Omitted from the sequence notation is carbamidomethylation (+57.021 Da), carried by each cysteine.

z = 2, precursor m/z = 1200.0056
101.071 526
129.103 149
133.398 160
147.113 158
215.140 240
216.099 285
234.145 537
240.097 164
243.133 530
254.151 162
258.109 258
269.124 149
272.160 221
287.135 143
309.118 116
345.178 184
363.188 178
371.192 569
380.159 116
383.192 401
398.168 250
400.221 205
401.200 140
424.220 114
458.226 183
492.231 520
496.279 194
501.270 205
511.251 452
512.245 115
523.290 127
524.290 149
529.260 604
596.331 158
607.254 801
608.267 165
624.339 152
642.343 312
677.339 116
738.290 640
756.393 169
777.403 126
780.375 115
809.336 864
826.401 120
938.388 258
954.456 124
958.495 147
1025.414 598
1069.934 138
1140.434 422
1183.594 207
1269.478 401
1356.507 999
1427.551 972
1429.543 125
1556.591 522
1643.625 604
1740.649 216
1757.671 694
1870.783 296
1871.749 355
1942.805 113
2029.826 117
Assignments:
- y1, 147.113
- y2, 234.145
- y3, 363.188
- y4, 492.231
- y5, 607.254
- y6, 738.290
- y7, 809.336
- y8, 938.388
- y9, 1025.414
- y10, 1140.434
- y11, 1269.478
- y12, 1356.507
- y13, 1427.551
- y14, 1556.591
- y15, 1643.625
- y16, 1757.671
- b2, 243.133
- b3, 371.192
- b4, 458.226
- b5, 529.260
- b6, 642.343
- b7, 756.393
- y1-H2O, 129.103
- y3-H2O, 345.178
- y16-NH3, 1740.649
- y20-H2O++, 1069.934
- b5-H2O, 511.251
- b6-H2O, 624.339
- b8-NH3, 826.401
- b9-H2O, 954.456
- a2, 215.140
- a5, 501.270
- internal-QS, 216.099
- internal-EQ-H2O, 240.097
- internal-SAL-H2O, 254.151
- internal-EQ, 258.109
- internal-QSA-H2O, 269.124
- internal-SAL, 272.160
- internal-QSA, 287.135
- internal-QSAL, 400.221
- imm. Q, 101.071
ID: LEQSALNSEASEDSEAMDEESK
Match probability: 99%
Not ruled out: n/a
Mods: none
Molecular formula: C94H151N25O46S
Calculated monoisotopic mass: 2397.9966 Da
Bonds covered: 20 of 21
Order not fixed by the main ion series: L1-E2

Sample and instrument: Digested with trypsin. Ion dissociation was performed by HCD.